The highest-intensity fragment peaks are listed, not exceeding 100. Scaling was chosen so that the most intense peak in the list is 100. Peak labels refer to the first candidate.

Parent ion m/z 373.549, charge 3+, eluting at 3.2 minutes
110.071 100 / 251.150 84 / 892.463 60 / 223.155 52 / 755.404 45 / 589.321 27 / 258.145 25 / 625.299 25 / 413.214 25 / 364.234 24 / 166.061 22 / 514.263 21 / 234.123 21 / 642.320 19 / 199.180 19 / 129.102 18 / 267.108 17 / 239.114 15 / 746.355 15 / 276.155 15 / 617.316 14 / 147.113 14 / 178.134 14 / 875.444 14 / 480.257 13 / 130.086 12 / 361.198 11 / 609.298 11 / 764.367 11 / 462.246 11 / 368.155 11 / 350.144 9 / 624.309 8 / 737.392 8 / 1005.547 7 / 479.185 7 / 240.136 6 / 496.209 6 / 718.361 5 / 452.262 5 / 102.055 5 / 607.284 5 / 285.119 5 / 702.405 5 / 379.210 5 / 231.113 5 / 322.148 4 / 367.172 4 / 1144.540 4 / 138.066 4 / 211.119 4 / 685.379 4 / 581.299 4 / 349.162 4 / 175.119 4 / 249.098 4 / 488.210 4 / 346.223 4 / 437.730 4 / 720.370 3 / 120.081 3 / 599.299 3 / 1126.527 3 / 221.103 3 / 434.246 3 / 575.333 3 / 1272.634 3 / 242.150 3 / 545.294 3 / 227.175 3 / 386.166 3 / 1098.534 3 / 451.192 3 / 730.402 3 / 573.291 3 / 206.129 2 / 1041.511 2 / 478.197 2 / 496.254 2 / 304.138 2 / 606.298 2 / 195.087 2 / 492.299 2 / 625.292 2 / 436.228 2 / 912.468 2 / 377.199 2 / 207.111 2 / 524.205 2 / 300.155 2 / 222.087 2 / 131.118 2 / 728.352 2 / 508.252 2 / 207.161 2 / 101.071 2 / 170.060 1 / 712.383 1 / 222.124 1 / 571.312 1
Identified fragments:
  101.071 Imm-Q
  102.055 Imm-E
  110.071 Imm-H
  129.102 y1-H2O
  130.086 y1-NH3
  147.113 y1
  199.180 a2
  207.111 y3++
  211.119 int(TH-CO)
  221.103 int(TH-H2O)
  223.155 int(LH-CO)
  227.175 b2
  239.114 int(TH)
  242.150 int(IQ)
  249.098 int(HE-H2O)
  251.150 int(LH)
  258.145 y2-H2O
  267.108 int(HE)
  276.155 y2
  346.223 b3-H2O
  349.162 int(QTH-H2O)
  350.144 int(THE-H2O)
  364.234 b3
  367.172 int(QTH)
  368.155 int(THE)
  379.210 int(HIQ)
  413.214 y3
  437.730 y7-H2O++
  480.257 int(HIQT)
  496.254 y4-H2O
  514.263 y4
  624.309 y5-H2O
  625.292 y5-NH3
  642.320 y5
  737.392 y6-H2O
  755.404 y6
  875.444 y7-NH3
  892.463 y7
  1005.547 y8
Top candidate: ILHIQTHEK (secure, 99%)
PTMs: none; Molecular formula: C50H83N15O14; Monoisotopic mass: 1117.6244 Da; Share of listed intensity explained: 67%; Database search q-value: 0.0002; Order not shown by the fragments: none

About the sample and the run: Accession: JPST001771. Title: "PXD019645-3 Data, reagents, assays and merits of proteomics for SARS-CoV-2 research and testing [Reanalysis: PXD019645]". Conditions of this sample: material: cells. Protease for the digest: trypsin. The instrument in this experiment was Orbitrap Fusion Lumos.